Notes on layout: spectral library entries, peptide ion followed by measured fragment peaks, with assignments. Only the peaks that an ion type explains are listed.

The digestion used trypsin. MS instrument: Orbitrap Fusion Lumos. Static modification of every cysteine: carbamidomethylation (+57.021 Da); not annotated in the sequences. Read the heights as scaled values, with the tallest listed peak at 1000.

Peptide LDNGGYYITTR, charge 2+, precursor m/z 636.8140
(136.076;225) Y immonium
(144.077;27) internal NG-CO
(172.072;107) internal NG
(175.119;161) y1
(201.123;254) a2
(229.092;115) internal NGG
(229.118;293) b2
(230.077;78) internal DN
(259.139;37) y2-NH3
(276.166;100) y2
(287.096;45) internal DNG
(325.150;24) b3-H2O
(343.161;51) b3
(360.187;73) y3-NH3
(377.214;477) y3
(392.155;37) internal NGGY
(490.298;460) y4
(653.360;1000) y5
(766.307;26) b7-NH3
(816.424;491) y6
(873.445;568) y7
(930.466;827) y8
(1026.497;42) y9-H2O
(1027.482;190) y9-NH3
(1044.508;814) y9
(1142.510;312) y10-NH3
(1159.535;382) y10
Confidence in the match: 0.99